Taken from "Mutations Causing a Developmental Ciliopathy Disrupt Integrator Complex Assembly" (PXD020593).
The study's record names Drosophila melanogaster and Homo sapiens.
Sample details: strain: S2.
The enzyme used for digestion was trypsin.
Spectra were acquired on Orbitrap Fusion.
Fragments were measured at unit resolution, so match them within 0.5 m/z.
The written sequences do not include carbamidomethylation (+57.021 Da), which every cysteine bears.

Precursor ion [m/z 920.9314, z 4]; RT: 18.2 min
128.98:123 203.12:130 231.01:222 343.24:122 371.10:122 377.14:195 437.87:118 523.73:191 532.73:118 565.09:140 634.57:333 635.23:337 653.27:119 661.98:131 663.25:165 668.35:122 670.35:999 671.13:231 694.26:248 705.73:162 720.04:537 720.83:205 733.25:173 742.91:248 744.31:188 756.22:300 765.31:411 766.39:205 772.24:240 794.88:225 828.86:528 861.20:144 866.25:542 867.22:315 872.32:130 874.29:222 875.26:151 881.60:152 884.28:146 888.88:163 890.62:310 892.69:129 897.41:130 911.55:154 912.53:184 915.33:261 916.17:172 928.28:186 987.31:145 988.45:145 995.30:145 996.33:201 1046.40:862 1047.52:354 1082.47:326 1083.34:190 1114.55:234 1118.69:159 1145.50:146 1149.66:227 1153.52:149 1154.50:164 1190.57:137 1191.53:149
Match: TETEAETKVEAPAEVAKPESEATEASETAETSTEK, 0.99
Molecular formula: C151H246N38O68
Monoisotopic mass: 3679.6960 Da
Error: +0.1 ppm
Share of listed intensity explained: 29%
Species: Drosophila melanogaster
Observed mass: 3679.696 Da
Residues whose order the peaks leave open: T1-E2, T3-A16, K17-A22, T23-E24, T31-S32, T33-K35
Fragment annotation: [(203.12, "a2"), (231.01, "b2"), (377.14, "y3"), (565.09, "y5"), (694.26, "y6"), (744.31, "b7-H2O or b14²⁺"), (765.31, "y7"), (766.39, "y7 13C"), (828.86, "b16²⁺"), (866.25, "y8"), (867.22, "y8 13C"), (872.32, "b8-H2O"), (995.30, "y9"), (1082.47, "y10"), (1083.34, "y10 13C"), (1149.66, "b22²⁺"), (1153.52, "y11")]